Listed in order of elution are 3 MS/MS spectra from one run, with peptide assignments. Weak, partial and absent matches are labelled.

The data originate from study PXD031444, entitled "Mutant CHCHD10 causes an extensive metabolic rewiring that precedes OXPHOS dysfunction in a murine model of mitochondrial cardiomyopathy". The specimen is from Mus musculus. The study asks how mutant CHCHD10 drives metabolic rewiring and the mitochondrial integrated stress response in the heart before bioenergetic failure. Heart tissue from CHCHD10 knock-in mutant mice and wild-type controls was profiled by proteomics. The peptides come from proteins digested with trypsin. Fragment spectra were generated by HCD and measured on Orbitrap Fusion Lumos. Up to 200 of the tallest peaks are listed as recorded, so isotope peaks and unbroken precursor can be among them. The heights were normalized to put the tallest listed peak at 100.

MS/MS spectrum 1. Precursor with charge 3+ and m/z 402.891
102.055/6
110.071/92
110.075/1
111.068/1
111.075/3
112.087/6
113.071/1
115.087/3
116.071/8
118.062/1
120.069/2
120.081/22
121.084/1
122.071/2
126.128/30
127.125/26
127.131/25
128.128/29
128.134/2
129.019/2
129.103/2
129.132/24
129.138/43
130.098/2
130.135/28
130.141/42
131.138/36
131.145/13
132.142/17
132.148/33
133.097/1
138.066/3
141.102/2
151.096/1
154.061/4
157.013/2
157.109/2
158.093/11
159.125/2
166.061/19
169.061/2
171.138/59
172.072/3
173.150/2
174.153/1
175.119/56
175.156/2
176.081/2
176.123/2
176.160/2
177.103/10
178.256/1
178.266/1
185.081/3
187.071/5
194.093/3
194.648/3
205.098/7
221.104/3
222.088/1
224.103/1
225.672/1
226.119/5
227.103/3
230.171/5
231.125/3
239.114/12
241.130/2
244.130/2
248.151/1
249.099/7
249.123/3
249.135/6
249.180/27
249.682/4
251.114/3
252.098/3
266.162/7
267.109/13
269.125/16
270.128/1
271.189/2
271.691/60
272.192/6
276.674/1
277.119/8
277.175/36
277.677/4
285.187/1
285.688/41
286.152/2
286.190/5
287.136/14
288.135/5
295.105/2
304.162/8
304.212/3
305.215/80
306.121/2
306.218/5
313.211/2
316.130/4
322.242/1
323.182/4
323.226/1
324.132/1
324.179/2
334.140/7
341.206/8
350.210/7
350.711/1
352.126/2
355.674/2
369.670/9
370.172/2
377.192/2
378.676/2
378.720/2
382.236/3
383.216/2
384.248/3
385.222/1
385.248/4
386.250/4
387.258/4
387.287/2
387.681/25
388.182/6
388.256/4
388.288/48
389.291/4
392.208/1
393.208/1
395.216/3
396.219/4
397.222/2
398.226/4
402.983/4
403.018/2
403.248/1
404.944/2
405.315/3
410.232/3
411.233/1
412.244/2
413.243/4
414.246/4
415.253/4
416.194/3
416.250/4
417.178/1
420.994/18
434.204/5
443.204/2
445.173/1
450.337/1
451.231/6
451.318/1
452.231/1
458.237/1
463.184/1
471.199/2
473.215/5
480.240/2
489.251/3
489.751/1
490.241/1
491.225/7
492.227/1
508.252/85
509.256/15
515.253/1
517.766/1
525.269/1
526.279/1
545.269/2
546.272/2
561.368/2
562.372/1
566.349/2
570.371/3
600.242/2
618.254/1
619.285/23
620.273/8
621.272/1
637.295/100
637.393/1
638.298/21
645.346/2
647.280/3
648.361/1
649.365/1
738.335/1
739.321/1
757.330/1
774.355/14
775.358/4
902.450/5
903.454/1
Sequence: [TMTpro]-KHEGFER [70%]; alternatively K[TMTpro]HEGFER [20%]
Measured neutral mass: 1205.651 Da
Matched peaks, taking the likeliest candidate: 175.119 is y1, 304.162 is y2, 451.231 is y3, 226.119 is y3++, 508.252 is y4, 637.295 is y5, 774.355 is y6, 387.681 is y6++, 570.371 is b2, 285.688 is b2++, 350.210 is b3++, 378.720 is b4++, 157.109 is y1-H2O, 158.093 is y1-NH3, 286.152 is y2-H2O, 287.136 is y2-NH3, 434.204 is y3-NH3, 490.241 is y4-H2O, 491.225 is y4-NH3, 619.285 is y5-H2O, 620.273 is y5-NH3, 757.330 is y6-NH3, 378.676 is y6-H2O++, 277.175 is b2-NH3++, 341.206 is b3-H2O++, 405.315 is a1, 169.061 is EG-H2O internal, 177.103 is GF-CO internal, 187.071 is EG internal, 205.098 is GF internal, 239.114 is HE-CO internal, 249.099 is HE-H2O internal, 249.123 is FE-CO internal, 267.109 is HE internal, 277.119 is FE internal, 306.121 is HEG-H2O internal, 316.130 is EGF-H2O internal, 324.132 is HEG internal, 334.140 is EGF internal, 463.184 is EGFE internal, 471.199 is HEGF internal, 102.055 is Imm-E, 110.071 is Imm-H, 112.087 is Imm-R-NH3, 120.081 is Imm-F, 305.215 is tag ion, 126.128 is tag reporter, 127.125 is tag reporter, 127.131 is tag reporter, 128.128 is tag reporter, 128.134 is tag reporter, 129.132 is tag reporter, 129.138 is tag reporter, 130.135 is tag reporter, 130.141 is tag reporter, 131.138 is tag reporter, 131.145 is tag reporter, 132.142 is tag reporter, 132.148 is tag reporter, 111.075 is Imm-H 13C, 121.084 is Imm-F 13C, 176.123 is y1 13C, 277.677 is b2-NH3++ 13C, 286.190 is b2++ 13C, 306.218 is tag ion 13C, 350.711 is b3++ 13C, 388.182 is y6++ 13C, 452.231 is y3 13C, 492.227 is y4-NH3 13C, 509.256 is y4 13C, 621.272 is y5-NH3 13C, 638.298 is y5 13C, 775.358 is y6 13C

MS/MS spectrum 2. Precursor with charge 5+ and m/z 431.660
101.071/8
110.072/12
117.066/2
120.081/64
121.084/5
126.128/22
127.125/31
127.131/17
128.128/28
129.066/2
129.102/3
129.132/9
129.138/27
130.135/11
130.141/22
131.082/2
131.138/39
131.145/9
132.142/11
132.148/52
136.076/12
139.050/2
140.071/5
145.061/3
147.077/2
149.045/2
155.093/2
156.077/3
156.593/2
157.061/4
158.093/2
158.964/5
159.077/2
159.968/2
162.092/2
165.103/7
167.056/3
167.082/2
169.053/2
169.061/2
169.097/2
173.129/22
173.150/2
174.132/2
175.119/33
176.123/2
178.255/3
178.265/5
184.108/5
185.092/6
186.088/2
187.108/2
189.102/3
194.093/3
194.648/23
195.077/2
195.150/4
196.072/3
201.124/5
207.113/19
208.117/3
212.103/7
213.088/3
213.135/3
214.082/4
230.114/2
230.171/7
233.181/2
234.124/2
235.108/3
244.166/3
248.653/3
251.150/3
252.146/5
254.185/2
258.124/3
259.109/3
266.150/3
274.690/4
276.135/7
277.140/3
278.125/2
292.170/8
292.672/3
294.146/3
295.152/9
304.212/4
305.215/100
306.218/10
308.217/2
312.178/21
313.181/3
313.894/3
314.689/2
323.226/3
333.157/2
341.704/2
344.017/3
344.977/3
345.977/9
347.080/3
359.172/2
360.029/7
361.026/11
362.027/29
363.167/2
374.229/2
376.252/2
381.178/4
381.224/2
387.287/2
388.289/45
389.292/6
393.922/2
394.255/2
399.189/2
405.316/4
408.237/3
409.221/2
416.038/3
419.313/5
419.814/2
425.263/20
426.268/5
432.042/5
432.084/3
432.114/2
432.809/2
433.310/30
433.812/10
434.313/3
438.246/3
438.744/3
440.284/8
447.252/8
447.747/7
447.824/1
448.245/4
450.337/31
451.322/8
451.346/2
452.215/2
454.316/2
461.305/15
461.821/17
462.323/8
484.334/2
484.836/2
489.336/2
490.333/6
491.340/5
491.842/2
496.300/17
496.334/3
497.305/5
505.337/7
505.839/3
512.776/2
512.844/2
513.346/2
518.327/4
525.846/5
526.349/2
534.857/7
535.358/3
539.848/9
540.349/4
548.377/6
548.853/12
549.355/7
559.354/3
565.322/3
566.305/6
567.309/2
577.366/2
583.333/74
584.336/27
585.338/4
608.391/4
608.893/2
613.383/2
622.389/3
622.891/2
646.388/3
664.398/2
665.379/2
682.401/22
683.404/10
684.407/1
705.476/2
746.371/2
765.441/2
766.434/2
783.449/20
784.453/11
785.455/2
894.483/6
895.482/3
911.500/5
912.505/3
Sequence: [TMTpro]-KK[TMTpro]GSSFQTVSALHR [95%]
Explained intensity: 69% | Measured neutral mass: 2153.264 Da
Matched peaks: 175.119 is y1, 312.178 is y2, 156.593 is y2++, 425.263 is y3, 213.135 is y3++, 496.300 is y4, 248.653 is y4++, 583.333 is y5, 292.170 is y5++, 682.401 is y6, 341.704 is y6++, 783.449 is y7, 911.500 is y8, 433.310 is b1, 461.821 is b3++, 308.217 is b3+++, 505.337 is b4++, 548.853 is b5++, 622.389 is b6++, 158.093 is y1-NH3, 295.152 is y2-NH3, 408.237 is y3-NH3, 565.322 is y5-H2O, 566.305 is y5-NH3, 665.379 is y6-NH3, 765.441 is y7-H2O, 894.483 is y8-NH3, 447.252 is y8-H2O++, 447.747 is y8-NH3++, 496.334 is b4-H2O++, 539.848 is b5-H2O++, 613.383 is b6-H2O++, 405.316 is a1, 117.066 is GS-CO internal, 131.082 is SA-CO internal, 145.061 is GS internal, 159.077 is SA internal, 169.097 is VS-H2O internal, 173.129 is TV-CO internal, 187.108 is VS internal, 201.124 is TV internal, 207.113 is SF-CO internal, 212.103 is QT-H2O internal, 230.114 is QT internal, 235.108 is SF internal, 251.150 is LH internal, 276.135 is FQ internal, 363.167 is SFQ internal, 409.221 is SALH internal, 490.333 is K[TMTpro]G internal, 559.354 is K[TMTpro]GS-H2O internal, 577.366 is K[TMTpro]GS internal, 664.398 is K[TMTpro]GSS internal, 101.071 is Imm-Q, 110.072 is Imm-H, 120.081 is Imm-F, 305.215 is tag ion, 126.128 is tag reporter, 127.125 is tag reporter, 127.131 is tag reporter, 128.128 is tag reporter, 129.132 is tag reporter, 129.138 is tag reporter, 130.135 is tag reporter, 130.141 is tag reporter, 131.138 is tag reporter, 131.145 is tag reporter, 132.142 is tag reporter, 132.148 is tag reporter, 121.084 is Imm-F 13C, 174.132 is TV-CO internal 13C, 176.123 is y1 13C, 208.117 is SF-CO internal 13C, 292.672 is y5++ 13C, 306.218 is tag ion 13C, 313.181 is y2 13C, 426.268 is y3 13C, 434.313 is b1 13C, 448.245 is y8-NH3++ 13C, 462.323 is b3++ 13C, 497.305 is y4 13C, 505.839 is b4++ 13C, 540.349 is b5-H2O++ 13C, 549.355 is b5++ 13C, 567.309 is y5-NH3 13C, 584.336 is y5 13C, 585.338 is y5 13C2, 622.891 is b6++ 13C, 683.404 is y6 13C, 684.407 is y6 13C2, 784.453 is y7 13C, 785.455 is y7 13C2, 895.482 is y8-NH3 13C, 912.505 is y8 13C

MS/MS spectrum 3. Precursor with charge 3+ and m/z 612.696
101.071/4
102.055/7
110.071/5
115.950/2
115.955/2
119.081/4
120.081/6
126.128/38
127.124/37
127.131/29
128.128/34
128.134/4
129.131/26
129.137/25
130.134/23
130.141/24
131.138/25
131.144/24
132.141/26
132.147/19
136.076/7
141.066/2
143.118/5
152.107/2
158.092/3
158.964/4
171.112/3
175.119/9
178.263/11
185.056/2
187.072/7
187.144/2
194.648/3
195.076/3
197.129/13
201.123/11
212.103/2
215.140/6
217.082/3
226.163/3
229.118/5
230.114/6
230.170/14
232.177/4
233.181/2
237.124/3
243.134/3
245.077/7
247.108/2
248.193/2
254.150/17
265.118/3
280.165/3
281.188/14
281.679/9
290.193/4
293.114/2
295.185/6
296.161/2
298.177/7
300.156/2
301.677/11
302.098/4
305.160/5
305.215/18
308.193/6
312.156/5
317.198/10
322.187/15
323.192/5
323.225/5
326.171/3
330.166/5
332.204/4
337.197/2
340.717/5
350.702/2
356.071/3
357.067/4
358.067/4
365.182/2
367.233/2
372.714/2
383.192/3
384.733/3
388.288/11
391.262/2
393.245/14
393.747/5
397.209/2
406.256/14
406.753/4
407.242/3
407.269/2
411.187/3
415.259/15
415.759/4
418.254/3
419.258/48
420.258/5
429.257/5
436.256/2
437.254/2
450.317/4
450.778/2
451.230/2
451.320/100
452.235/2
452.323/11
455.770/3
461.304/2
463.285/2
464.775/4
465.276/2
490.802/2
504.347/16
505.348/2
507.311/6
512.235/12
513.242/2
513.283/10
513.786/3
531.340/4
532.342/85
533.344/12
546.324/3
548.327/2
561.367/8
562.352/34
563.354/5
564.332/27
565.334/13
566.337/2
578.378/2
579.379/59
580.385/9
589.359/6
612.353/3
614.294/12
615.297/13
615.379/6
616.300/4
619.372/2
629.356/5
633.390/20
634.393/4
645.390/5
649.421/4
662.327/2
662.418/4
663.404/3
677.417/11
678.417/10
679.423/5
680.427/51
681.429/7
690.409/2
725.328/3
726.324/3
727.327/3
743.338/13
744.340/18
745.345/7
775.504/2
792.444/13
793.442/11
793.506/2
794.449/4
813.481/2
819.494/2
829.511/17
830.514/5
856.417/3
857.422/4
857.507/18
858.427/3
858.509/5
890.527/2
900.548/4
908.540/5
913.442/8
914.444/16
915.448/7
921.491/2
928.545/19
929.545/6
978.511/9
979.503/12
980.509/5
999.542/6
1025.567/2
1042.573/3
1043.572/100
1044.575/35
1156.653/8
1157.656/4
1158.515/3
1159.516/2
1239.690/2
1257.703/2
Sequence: [TMTpro]-NITE[Dehydrated]IADLTQK[TMTpro] [85%]
Explained intensity: 63% | Measured neutral mass: 1835.066 Da
Matched peaks: 451.320 is y1, 226.163 is y1++, 579.379 is y2, 290.193 is y2++, 680.427 is y3, 340.717 is y3++, 793.506 is y4, 908.540 is y5, 419.258 is b1, 532.342 is b2, 633.390 is b3, 857.507 is b5, 928.545 is b6, 1043.572 is b7, 1156.653 is b8, 1257.703 is b9, 561.367 is y2-H2O, 562.352 is y2-NH3, 281.679 is y2-NH3++, 662.418 is y3-H2O, 663.404 is y3-NH3, 332.204 is y3-NH3++, 775.504 is y4-H2O, 890.527 is y5-H2O, 615.379 is b3-H2O, 1025.567 is b7-H2O, 1239.690 is b9-H2O, 391.262 is a1, 504.347 is a2, 829.511 is a5, 900.548 is a6, 187.072 is AD internal, 187.144 is IT-CO internal, 197.129 is IT-H2O internal, 201.123 is DL-CO internal, 212.103 is TQ-H2O internal, 215.140 is IT internal, 229.118 is DL internal, 230.114 is TQ internal, 296.161 is E[Dehydrated]IA internal, 300.156 is IAD internal, 312.156 is DLT-H2O internal, 326.171 is ITE[Dehydrated] internal, 330.166 is DLT internal, 397.209 is TE[Dehydrated]IA internal, 411.187 is E[Dehydrated]IAD internal, 101.071 is Imm-Q, 305.215 is tag ion, 126.128 is tag reporter, 127.124 is tag reporter, 127.131 is tag reporter, 128.128 is tag reporter, 128.134 is tag reporter, 129.131 is tag reporter, 129.137 is tag reporter, 130.134 is tag reporter, 130.141 is tag reporter, 131.138 is tag reporter, 131.144 is tag reporter, 132.141 is tag reporter, 132.147 is tag reporter, 420.258 is b1 13C, 452.323 is y1 13C, 505.348 is a2 13C, 533.344 is b2 13C, 563.354 is y2-NH3 13C, 580.385 is y2 13C, 634.393 is b3 13C, 681.429 is y3 13C, 830.514 is a5 13C, 858.509 is b5 13C, 929.545 is b6 13C, 1044.575 is b7 13C, 1157.656 is b8 13C